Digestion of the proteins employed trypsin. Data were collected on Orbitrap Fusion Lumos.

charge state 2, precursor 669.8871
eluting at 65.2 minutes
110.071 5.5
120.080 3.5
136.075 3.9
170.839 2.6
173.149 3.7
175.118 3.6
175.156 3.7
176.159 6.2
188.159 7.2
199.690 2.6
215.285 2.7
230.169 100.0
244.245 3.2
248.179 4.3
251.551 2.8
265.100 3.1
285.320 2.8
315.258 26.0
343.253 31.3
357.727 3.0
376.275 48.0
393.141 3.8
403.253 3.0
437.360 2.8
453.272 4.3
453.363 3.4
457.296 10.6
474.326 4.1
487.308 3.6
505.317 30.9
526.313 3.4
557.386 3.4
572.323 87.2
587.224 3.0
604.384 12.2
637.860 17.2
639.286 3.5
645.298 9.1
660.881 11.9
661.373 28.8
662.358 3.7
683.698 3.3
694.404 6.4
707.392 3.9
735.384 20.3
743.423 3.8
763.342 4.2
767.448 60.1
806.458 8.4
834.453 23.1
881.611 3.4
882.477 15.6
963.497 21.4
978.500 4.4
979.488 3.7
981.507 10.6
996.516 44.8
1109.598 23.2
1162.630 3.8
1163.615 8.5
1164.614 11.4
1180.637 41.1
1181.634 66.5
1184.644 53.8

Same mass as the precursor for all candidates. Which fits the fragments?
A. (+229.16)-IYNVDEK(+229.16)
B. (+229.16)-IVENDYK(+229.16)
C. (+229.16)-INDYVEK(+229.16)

(+229.16)-INDYVEK(+229.16), labeled C. How many b and y ions does each candidate match? 6 for A, 4 for B and 12 for C.

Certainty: confident
Fragment ions: Y immonium at 136.08 | whole tag at 230.17 | a1 at 315.26 | b1 at 343.25 | y1 at 376.28 | int NDY at 393.14 | b2 at 457.30 | y2-H2O at 487.31 | y2 at 505.32 | b3 at 572.32 | y3 at 604.38 | precursor-H2O++ at 660.88 | precursor-NH3++ at 661.37 | a4 at 707.39 | b4 at 735.38 | y4 at 767.45 | a5 at 806.46 | b5 at 834.45 | y5 at 882.48 | b6 at 963.50 | y6-H2O at 978.50 | y6-NH3 at 979.49 | y6 at 996.52